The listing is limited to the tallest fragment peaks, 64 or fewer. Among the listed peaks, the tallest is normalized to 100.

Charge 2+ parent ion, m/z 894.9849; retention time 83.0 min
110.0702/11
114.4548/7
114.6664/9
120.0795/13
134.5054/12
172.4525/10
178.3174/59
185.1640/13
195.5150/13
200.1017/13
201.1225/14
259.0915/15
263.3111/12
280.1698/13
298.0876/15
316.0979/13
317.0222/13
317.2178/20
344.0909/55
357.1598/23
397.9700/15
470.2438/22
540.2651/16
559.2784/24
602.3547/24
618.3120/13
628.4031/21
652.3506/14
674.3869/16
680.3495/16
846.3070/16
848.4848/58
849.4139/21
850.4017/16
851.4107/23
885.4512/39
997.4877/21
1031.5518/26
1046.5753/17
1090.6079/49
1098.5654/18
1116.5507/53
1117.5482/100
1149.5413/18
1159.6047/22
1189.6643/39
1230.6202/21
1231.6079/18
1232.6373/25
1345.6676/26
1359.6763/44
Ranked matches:
#1 EEIEVVELGYPITAVK (confidence 90%)
Modifications: none
Chemical formula: C82H133N17O27
Monoisotopic mass: 1787.9557 Da
Precursor error: -0.2 ppm
Matched intensity: 17%
Backbone bonds with an ion: 6 of 15
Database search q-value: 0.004
Observed mass: 1787.955 Da
Identified fragments: 259.09 = b2; 317.22 = y3; 628.40 = y6; 848.48 = y8; 1090.61 = y10; 1189.66 = y11

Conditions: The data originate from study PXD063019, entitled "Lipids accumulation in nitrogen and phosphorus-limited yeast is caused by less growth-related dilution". Species listed for the study: Yarrowia lipolytica and Rhodotorula toruloides. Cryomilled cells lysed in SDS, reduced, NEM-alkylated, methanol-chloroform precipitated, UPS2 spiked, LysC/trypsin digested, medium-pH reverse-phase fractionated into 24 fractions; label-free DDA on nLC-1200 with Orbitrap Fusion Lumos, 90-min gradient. Conditions of this sample: strain: IFO0880; material: cells; method: label-free data-dependent acquisition, Orbitrap Fusion Lumos. Protein cleavage by trypsin. Fragmentation | HCD.